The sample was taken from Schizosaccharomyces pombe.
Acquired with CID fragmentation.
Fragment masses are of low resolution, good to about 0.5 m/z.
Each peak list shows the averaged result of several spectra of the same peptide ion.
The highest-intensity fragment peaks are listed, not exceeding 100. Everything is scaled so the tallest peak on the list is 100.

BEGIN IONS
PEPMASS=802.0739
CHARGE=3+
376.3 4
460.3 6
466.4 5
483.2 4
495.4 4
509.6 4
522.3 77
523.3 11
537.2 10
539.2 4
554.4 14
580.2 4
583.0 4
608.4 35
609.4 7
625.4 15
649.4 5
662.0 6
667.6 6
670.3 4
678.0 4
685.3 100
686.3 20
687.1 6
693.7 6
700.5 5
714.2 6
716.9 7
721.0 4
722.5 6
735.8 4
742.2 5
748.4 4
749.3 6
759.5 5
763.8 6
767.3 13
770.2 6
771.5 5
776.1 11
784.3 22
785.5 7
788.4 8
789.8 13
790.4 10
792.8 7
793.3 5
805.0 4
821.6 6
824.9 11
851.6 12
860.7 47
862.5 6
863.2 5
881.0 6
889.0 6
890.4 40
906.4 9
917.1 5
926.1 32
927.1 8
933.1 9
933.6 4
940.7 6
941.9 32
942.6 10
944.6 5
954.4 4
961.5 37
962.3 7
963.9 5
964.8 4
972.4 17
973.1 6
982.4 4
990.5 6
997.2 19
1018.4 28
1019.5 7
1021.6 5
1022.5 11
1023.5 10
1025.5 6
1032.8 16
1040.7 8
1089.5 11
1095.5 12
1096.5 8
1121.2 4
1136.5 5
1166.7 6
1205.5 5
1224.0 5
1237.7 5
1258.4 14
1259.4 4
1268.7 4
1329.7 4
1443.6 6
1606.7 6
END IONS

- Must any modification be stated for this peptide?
  No modifications to list.

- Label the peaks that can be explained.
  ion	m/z
y_4	522.3
y_5 +Y	685.3
y_7 +YI	961.5
y_8 +G	1018.4
y_10 +SY	1268.7
y_15^2	890.4
y_16^2 +A	926.1
y_18^2 +AA	997.2
y_19^2 +A	1032.8
y_20^2 +L	1089.5
b_6	554.4
b_7 +A	625.4
b_9 +PV	821.6
b_11 +TV	1021.6
b_17^2	860.7
b_18^2 +Y	941.9
b_19^2 +P	990.5
b_7-17	608.4
b_17-18^2	851.6
b_18-18^2	933.1
y_4+i	523.3
b_7-17+i	609.4
y_5+i	686.3
y_8+i	1019.5

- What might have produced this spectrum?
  {"LNLAAAAPVTVDSYGYIYPYDK": 0.99}

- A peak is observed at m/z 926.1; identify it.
  The peak at m/z 926.1 comes from y_16^2, that is, the last 16 residues (APVTVDSYGYIYPYDK), charge 2+.

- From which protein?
  Eukaryotic translation initiation factor 3 subunit D (moe1, O94236), residues 197 to 218.